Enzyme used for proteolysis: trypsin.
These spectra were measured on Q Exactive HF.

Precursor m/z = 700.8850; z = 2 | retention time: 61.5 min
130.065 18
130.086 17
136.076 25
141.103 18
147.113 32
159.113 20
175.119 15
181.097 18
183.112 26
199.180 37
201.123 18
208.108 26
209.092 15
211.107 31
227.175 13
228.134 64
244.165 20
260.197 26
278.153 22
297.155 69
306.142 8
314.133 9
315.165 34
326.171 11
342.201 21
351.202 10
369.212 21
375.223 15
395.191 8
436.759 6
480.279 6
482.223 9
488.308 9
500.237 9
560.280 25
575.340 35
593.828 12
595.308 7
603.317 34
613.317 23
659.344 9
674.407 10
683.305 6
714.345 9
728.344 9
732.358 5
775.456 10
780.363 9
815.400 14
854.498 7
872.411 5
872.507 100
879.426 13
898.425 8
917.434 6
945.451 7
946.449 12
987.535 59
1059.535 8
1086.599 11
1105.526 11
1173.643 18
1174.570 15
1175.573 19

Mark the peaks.
y1-NH3 = 130.09; y1 = 147.11; int(TV-H2O) = 183.11; int(TV) = 201.12; b2-NH3 = 211.11; b2 = 228.13; y2 = 260.20; b3-H2O = 297.16; int(DPT) = 314.13; b3 = 315.17; int(IDL) = 342.20; y3 = 375.22; y8²⁺ = 436.76; y4 = 488.31; y5 = 575.34; int(PTVSID) = 613.32; y6 = 674.41; y7 = 775.46; y8-H2O = 854.50; y8 = 872.51; y9 = 987.54; y10 = 1086.60; y11 = 1173.64

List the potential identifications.
  LNSVDPTVSIDLK (prob. 99%)

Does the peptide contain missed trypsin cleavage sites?
There are none.

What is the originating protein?
MAX gene-associated protein (Mga, A2AWL7), residues 731 to 743.

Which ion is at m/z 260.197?
Peak at m/z 260.197, assigned y2: the last 2 residues (LK), charge 1+.